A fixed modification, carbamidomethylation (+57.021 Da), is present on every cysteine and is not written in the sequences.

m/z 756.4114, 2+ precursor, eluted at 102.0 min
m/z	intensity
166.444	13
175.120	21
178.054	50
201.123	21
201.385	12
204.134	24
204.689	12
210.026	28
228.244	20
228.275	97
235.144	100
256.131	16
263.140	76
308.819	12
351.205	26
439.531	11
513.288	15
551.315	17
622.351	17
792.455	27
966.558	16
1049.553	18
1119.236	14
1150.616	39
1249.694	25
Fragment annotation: {"204.134": "y2 +GK", "351.205": "y3 +F", "551.315": "y5 +SL", "622.351": "y6 +A", "792.455": "y8 +GI", "1049.553": "y10 +EQ", "1150.616": "y11 +T", "1249.694": "y12 +V", "263.140": "b2 +YV", "235.144": "a2", "201.123": "internal VT"}
Putative peptide: YVVTEQGIASLFGK (99%)
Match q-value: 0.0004; Order taken from the database: Y1-V2, E5-Q6, G7-I8, S10-L11, G13-K14

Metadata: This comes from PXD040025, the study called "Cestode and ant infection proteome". The sample is from Temnothorax nylanderi. The sample was digested using trypsin. The mass spectrometer used was Q Exactive HF, with HCD as the fragmentation method.